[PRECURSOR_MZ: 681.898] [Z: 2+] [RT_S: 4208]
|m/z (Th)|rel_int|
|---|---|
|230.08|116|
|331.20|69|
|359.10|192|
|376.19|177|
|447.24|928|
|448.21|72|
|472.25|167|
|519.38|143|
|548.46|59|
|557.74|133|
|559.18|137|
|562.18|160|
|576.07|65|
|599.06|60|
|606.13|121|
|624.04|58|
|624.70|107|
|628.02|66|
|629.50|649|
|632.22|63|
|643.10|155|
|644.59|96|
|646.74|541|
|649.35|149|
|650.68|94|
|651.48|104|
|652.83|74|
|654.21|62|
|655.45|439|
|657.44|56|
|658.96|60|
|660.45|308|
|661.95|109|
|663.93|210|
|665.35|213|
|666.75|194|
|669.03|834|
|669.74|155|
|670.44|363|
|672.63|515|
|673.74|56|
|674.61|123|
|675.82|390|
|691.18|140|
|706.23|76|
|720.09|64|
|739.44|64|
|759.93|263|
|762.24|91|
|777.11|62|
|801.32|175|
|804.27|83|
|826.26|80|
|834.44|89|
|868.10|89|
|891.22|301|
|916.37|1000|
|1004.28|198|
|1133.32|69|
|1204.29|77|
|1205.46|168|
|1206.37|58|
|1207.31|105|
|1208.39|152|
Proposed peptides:
1. [TMT6plex]-EISIEDAK[TMT6plex], 0.99
Molecular formula: C54[13C]8H105N11[15N]2O20
Monoisotopic mass: 1361.7808 Da
Intensity explained: 34%
Bonds covered: 7 of 7
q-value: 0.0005
Protein's organism: Mus musculus
Neutral mass: 1361.781 Da
Annotation: 331.20 = a1; 359.10 = b1; 376.19 = y1; 447.24 = y2; 448.21 = y2 13C; 472.25 = b2; 559.18 = b3; 562.18 = y3; 654.21 = b4-H2O; 672.63 = p-H2O 2+; 691.18 = y4; 801.32 = b5; 804.27 = y5; 891.22 = y6; 916.37 = b6

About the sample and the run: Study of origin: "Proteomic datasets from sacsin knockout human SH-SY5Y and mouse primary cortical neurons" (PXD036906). organism=Mus musculus. The sample was digested using trypsin. The spectra were recorded with CID fragmentation. Low-resolution MS/MS; allow 0.5 m/z on fragment masses.